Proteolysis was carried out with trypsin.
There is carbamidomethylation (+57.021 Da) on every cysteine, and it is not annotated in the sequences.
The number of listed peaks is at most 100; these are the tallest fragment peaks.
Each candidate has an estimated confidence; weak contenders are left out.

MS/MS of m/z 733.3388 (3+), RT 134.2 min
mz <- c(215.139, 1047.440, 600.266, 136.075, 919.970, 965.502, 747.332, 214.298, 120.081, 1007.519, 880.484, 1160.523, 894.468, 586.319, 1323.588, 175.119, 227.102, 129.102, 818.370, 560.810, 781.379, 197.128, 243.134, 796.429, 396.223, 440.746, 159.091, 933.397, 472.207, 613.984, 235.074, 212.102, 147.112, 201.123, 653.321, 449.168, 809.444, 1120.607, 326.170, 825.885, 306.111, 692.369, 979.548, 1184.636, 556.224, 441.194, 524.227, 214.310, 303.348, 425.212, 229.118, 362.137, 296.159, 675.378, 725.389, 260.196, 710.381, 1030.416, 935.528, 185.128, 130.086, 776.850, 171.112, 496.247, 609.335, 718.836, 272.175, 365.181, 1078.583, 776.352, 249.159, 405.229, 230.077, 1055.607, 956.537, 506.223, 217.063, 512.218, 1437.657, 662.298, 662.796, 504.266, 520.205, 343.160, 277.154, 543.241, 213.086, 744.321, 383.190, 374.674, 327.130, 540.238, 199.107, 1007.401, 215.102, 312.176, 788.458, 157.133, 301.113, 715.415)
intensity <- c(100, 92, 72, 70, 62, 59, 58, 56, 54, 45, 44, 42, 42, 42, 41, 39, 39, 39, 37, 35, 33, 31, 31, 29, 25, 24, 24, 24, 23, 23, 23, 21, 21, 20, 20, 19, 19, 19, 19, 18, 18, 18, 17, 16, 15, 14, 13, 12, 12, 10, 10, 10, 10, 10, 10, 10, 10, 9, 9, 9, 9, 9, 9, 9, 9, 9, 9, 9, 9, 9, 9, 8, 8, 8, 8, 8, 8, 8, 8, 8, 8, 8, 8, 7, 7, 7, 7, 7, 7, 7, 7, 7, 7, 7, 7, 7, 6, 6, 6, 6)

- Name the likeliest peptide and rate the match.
  ELASM[Oxidation]VDIYINDAFGACHR
Reliability: 0.99

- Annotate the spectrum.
  120.08 imm. F | 136.08 imm. Y | 175.12 y1 | 215.14 a2 | 243.13 b2 | 296.16 b3-H2O | 301.11 int. NDA | 306.11 int. ASM[Oxidation] | 312.18 y2 | 343.16 int. IND | 362.14 int. M[Oxidation]VD | 383.19 b4-H2O | 449.17 int. SM[Oxidation]VD | 472.21 y3 | 506.22 int. YIND | 524.23 y9++ | 543.24 y4 | 600.27 y5 | 662.30 y11++ | 662.80 y11++ isotope | 718.84 y12++ | 744.32 b7-H2O | 747.33 y6 | 776.35 y13++ | 776.85 y13++ isotope | 818.37 y7 | 825.89 y14++ | 933.40 y8 | 1030.42 y9-NH3 | 1047.44 y9 | 1160.52 y10 | 1323.59 y11

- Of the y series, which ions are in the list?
  y1, y2, y3, y4, y5, y6, y7, y8, y9, y10, y11, y12, y13 and y14.

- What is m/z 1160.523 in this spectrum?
  The signal at m/z 1160.523 corresponds to y10, namely the last 10 residues (INDAFGACHR), charge 1+.

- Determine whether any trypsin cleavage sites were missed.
  None.